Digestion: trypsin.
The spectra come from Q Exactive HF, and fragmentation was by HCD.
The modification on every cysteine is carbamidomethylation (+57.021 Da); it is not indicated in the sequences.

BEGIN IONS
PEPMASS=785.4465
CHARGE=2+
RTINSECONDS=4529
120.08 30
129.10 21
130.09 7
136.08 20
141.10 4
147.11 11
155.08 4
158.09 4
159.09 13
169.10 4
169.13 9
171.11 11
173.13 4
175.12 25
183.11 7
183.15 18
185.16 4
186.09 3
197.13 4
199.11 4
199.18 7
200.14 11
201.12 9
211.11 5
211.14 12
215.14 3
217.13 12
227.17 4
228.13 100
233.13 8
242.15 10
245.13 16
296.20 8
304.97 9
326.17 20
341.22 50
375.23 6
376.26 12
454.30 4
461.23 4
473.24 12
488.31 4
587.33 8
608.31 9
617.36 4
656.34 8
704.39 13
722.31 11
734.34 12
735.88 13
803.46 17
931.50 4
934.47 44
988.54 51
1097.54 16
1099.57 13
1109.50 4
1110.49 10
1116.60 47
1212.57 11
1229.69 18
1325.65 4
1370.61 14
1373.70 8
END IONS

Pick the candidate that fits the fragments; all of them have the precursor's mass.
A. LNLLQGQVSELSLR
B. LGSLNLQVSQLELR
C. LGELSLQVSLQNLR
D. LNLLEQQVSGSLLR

A, that is, LNLLQGQVSELSLR. Count of matched b and y ions: 12 for A, 2 for B, 2 for C and 7 for D.

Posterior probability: 99%
Assigned peaks: y1-17 = 158.09; internal-LS-28 = 173.13; y1 = 175.12; internal-LS-18 = 183.11; internal-QG = 186.09; internal-LL-28 = 199.18; a2 = 200.14; internal-LS = 201.12; b2-17 = 211.11; internal-LL = 227.17; b2 = 228.13; internal-LQ = 242.15; b3 = 341.22; y3 = 375.23; b4 = 454.30; y4 = 488.31; y5 = 617.36; y6 = 704.39; y7 = 803.46; y9 = 988.54; y10-17 = 1099.57; y10 = 1116.60; y11 = 1229.69